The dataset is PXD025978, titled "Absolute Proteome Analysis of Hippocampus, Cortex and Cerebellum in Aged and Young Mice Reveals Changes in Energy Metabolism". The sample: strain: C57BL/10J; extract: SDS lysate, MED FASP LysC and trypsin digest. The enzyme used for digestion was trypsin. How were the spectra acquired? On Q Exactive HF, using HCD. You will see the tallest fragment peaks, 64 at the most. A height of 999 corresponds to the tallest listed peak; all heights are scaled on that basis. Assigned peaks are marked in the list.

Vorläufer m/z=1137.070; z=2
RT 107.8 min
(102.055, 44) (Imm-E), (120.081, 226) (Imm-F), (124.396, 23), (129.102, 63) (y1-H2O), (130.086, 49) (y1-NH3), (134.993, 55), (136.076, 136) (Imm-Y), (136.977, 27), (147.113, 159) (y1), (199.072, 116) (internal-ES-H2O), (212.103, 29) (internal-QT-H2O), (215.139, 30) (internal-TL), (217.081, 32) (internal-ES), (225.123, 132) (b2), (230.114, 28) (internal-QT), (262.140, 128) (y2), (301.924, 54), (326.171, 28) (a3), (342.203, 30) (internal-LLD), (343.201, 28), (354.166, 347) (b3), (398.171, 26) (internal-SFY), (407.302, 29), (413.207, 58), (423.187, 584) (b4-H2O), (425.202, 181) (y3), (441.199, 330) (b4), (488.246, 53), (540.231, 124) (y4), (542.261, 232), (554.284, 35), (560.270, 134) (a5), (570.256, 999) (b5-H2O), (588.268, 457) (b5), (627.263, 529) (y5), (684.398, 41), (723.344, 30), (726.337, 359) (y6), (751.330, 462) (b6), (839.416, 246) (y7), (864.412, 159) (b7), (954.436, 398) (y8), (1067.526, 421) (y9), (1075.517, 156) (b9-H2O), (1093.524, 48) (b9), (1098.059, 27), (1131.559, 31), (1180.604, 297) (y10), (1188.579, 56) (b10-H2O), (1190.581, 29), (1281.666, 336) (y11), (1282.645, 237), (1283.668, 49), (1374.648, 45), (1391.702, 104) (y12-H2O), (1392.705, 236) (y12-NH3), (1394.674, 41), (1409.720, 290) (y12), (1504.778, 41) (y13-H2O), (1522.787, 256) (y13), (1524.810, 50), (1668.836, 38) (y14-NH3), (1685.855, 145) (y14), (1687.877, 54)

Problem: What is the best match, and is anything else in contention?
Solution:
* [-17.0265]-QLESFYIQTLLDIVSDYDK | firm, 99%

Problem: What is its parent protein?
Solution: Beta-hexosaminidase subunit alpha (Hexa, P29416), residues 349 to 367.